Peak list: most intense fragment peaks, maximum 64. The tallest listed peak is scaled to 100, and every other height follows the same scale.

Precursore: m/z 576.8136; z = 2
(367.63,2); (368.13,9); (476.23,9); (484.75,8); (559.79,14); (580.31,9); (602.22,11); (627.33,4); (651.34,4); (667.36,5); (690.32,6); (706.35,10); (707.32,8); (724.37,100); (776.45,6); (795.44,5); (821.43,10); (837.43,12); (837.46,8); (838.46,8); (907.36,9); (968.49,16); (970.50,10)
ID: AIMLGSNYKR (0.99)
Chemical formula: C50H85N15O14S; Calculated monoisotopic mass: 1151.6121 Da; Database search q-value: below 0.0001; Protein match: TonB-linked outer membrane protein, SusC/RagA family (SAMN05444388_103166, A0A1M5KPX7); Residues: 352-361; Organism: Flavobacterium johnsoniae; Measured neutral mass: 1151.613 Da; Residues whose order the peaks leave open: A1-I2, N7-R10
Matched peaks: 580.31 = y4; 667.36 = y5 +S; 724.37 = y6 +G; 837.46 = y7 +L; 968.49 = y8 +M; 484.75 = y8 2+; 706.35 = y6-H2O; 476.23 = y8-NH3 2+; 838.46 = y7 isotope

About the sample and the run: Organism(s): Flavobacterium johnsoniae. Outer membrane or OMV proteins digested by FASP with trypsin; nanoLC (C18 Aurora 25 cm, 60 min gradient) on timsTOF Pro with DDA-PASEF. The sample: medium: CYE medium. Cleaved with trypsin. The experiment used timsTOF Pro as its mass spectrometer.